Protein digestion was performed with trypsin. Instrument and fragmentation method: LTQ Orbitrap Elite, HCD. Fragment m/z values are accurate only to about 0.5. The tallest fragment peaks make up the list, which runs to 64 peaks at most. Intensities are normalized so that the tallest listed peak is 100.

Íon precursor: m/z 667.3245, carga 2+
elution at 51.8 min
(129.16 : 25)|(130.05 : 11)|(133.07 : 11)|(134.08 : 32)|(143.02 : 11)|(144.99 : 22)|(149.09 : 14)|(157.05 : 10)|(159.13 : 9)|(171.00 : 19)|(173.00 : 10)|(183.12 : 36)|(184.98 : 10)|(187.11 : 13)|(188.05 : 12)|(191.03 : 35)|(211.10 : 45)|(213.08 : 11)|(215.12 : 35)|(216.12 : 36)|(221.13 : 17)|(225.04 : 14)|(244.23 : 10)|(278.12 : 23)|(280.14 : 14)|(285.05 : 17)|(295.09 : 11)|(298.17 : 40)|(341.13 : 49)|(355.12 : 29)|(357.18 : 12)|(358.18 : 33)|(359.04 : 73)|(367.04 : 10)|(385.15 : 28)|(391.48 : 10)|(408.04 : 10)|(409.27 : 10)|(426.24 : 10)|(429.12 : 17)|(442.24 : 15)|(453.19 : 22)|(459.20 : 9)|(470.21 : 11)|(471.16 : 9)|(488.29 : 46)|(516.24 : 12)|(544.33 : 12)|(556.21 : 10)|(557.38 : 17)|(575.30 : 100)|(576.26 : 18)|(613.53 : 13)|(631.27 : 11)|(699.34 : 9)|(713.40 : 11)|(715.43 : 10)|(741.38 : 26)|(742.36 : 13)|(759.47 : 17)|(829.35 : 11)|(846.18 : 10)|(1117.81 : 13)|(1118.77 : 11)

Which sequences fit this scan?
{"NTPIFWSPLSGD": 0.99}

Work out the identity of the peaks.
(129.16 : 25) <unassigned>|(130.05 : 11) <unassigned>|(133.07 : 11) <unassigned>|(134.08 : 32) <y1>|(143.02 : 11) <unassigned>|(144.99 : 22) <unassigned>|(149.09 : 14) <unassigned>|(157.05 : 10) <unassigned>|(159.13 : 9) <W immonium>|(171.00 : 19) <unassigned>|(173.00 : 10) <unassigned>|(183.12 : 36) <unassigned>|(184.98 : 10) <unassigned>|(187.11 : 13) <unassigned>|(188.05 : 12) <unassigned>|(191.03 : 35) <y2>|(211.10 : 45) <unassigned>|(213.08 : 11) <unassigned>|(215.12 : 35) <unassigned>|(216.12 : 36) <b2>|(221.13 : 17) <unassigned>|(225.04 : 14) <unassigned>|(244.23 : 10) <unassigned>|(278.12 : 23) <y3>|(280.14 : 14) <unassigned>|(285.05 : 17) <unassigned>|(295.09 : 11) <b3-H2O>|(298.17 : 40) <unassigned>|(341.13 : 49) <unassigned>|(355.12 : 29) <unassigned>|(357.18 : 12) <unassigned>|(358.18 : 33) <unassigned>|(359.04 : 73) <unassigned>|(367.04 : 10) <unassigned>|(385.15 : 28) <unassigned>|(391.48 : 10) <unassigned>|(408.04 : 10) <unassigned>|(409.27 : 10) <unassigned>|(426.24 : 10) <b4>|(429.12 : 17) <unassigned>|(442.24 : 15) <unassigned>|(453.19 : 22) <unassigned>|(459.20 : 9) <unassigned>|(470.21 : 11) <y5-H2O>|(471.16 : 9) <unassigned>|(488.29 : 46) <y5>|(516.24 : 12) <unassigned>|(544.33 : 12) <unassigned>|(556.21 : 10) <b5-NH3>|(557.38 : 17) <unassigned>|(575.30 : 100) <y6>|(576.26 : 18) <y6 iso1>|(613.53 : 13) <unassigned>|(631.27 : 11) <unassigned>|(699.34 : 9) <unassigned>|(713.40 : 11) <unassigned>|(715.43 : 10) <unassigned>|(741.38 : 26) <b6-H2O>|(742.36 : 13) <unassigned>|(759.47 : 17) <b6>|(829.35 : 11) <b7-NH3>|(846.18 : 10) <unassigned>|(1117.81 : 13) <unassigned>|(1118.77 : 11) <unassigned>

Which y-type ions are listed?
y1, y2, y3, y5 and y6.

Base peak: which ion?
m/z 575.30 represents y6, namely the last 6 residues (SPLSGD), charge 1+.

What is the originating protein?
DUF4825 domain-containing protein (Ccel_0433, B8I5Z9, Ruminiclostridium cellulolyticum), residues 254 to 265.